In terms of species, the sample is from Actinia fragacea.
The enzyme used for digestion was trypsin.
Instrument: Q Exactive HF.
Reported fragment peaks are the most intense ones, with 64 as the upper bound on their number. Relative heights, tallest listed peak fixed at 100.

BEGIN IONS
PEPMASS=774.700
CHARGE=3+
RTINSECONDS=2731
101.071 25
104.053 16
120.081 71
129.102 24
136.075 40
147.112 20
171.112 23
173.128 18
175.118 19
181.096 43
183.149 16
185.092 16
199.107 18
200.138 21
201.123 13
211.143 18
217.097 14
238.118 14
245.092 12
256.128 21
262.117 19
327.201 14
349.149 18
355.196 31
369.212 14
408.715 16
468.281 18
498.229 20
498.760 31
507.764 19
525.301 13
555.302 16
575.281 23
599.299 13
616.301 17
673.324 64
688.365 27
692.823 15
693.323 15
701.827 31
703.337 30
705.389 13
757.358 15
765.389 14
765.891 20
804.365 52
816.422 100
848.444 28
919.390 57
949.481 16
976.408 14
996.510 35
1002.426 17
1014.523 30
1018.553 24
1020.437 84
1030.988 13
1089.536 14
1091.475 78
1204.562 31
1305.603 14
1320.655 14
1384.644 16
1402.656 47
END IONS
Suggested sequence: FNSDGQELIEADHYAKDEIK [60%]; something unlisted [40%]
Annotated peaks: 101.071: imm(Q); 120.081: imm(F); 129.102: y1-H2O; 136.075: imm(Y); 147.112: y1; 245.092: b2-NH3; 262.117: b2; 349.149: b3; 848.444: y7-H2O; 1030.988: y18^2